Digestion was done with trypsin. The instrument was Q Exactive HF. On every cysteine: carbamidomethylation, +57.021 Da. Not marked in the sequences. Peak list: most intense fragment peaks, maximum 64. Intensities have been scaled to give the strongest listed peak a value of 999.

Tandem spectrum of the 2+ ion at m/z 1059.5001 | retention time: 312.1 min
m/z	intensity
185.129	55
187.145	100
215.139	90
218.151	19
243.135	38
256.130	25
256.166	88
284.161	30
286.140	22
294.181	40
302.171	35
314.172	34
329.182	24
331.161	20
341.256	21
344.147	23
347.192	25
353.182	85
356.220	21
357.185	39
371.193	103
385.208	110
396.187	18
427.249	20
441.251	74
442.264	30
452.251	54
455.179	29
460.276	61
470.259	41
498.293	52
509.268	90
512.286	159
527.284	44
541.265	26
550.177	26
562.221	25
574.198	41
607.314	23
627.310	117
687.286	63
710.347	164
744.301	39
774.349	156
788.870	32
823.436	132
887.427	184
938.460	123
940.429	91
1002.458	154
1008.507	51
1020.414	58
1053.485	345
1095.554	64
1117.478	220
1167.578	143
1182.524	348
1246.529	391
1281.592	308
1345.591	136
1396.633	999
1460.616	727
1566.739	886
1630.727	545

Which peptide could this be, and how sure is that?
TLSSVGIDVEDDIM(ox)DAFFK
Chance of being right: 0.99

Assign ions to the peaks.
294.181 → y2
441.251 → y3
512.286 → y4
627.310 → y5
774.349 → y6
887.427 → y7
1002.458 → y8
1117.478 → y9
1246.529 → y10
1345.591 → y11
1460.616 → y12
1630.727 → y14
215.139 → b2
302.171 → b3
710.347 → y6-CH4SO
823.436 → y7-CH4SO
938.460 → y8-CH4SO
1053.485 → y9-CH4SO
1182.524 → y10-CH4SO
1281.592 → y11-CH4SO
1396.633 → y12-CH4SO
1566.739 → y14-CH4SO
284.161 → b3-H2O
371.193 → b4-H2O
470.259 → b5-H2O
527.284 → b6-H2O
187.145 → a2
286.140 → GID internal
331.161 → SSVG internal
344.147 → DVE internal
385.208 → VGID internal
Probable co-eluting peptide: IAALEIDDFGDTSTLVNSHCLESLIIEAK, 3+, precursor 1058.87. Ions: b2 185.129, y2 218.151, b3 256.166, y3 347.192, y4 460.276, b5 498.293